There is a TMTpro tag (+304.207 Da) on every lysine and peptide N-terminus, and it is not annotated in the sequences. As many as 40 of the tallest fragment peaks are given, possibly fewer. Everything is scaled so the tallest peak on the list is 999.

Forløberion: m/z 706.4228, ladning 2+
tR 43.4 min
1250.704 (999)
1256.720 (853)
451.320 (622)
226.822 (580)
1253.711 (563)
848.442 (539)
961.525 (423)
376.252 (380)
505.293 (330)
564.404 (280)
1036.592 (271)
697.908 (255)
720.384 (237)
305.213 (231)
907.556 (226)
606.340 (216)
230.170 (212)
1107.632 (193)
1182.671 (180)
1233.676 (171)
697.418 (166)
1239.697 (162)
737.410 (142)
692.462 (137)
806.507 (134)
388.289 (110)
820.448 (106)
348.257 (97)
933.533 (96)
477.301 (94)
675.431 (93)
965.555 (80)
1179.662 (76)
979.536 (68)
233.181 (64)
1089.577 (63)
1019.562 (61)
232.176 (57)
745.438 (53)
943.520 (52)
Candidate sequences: {"AETNQLK": "secure"}
PTMs: only the fixed ones
Calculated mass: 1410.8328 Da
Backbone bonds with an ion: 6 of 6
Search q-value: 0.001
Peak identities:
1250.704 (999) [unknown]
1256.720 (853) [unknown]
451.320 (622) [y1]
226.822 (580) [unknown]
1253.711 (563) [unknown]
848.442 (539) [b5]
961.525 (423) [b6]
376.252 (380) [b1]
505.293 (330) [b2]
564.404 (280) [y2]
1036.592 (271) [y6]
697.908 (255) [precursor-NH3 2+]
720.384 (237) [b4]
305.213 (231) [cleaved tag]
907.556 (226) [y5]
606.340 (216) [b3]
230.170 (212) [unknown]
1107.632 (193) [unknown]
1182.671 (180) [unknown]
1233.676 (171) [unknown]
697.418 (166) [precursor-H2O 2+]
1239.697 (162) [unknown]
737.410 (142) [unknown]
692.462 (137) [y3]
806.507 (134) [y4]
388.289 (110) [unknown]
820.448 (106) [a5]
348.257 (97) [a1]
933.533 (96) [a6]
477.301 (94) [a2]
675.431 (93) [y3-NH3]
965.555 (80) [unknown]
1179.662 (76) [unknown]
979.536 (68) [unknown]
233.181 (64) [unknown]
1089.577 (63) [unknown]
1019.562 (61) [y6-NH3]
232.176 (57) [unknown]
745.438 (53) [unknown]
943.520 (52) [b6-H2O]

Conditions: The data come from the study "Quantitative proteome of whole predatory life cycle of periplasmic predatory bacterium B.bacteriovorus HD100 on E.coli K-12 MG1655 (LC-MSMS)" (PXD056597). Organism of origin: Bdellovibrio bacteriovorus HD100. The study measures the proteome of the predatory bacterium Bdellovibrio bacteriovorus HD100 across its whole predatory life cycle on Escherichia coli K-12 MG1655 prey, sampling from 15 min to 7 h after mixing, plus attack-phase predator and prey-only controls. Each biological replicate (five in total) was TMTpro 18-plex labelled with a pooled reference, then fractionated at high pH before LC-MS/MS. Sample details: strain: HD100 and K-12 MG1655; material: cell pellet; genotype: wild type; medium: Ca/HEPES buffer. Proteins were proteolysed with trypsin. Source instrument: Orbitrap Fusion Lumos.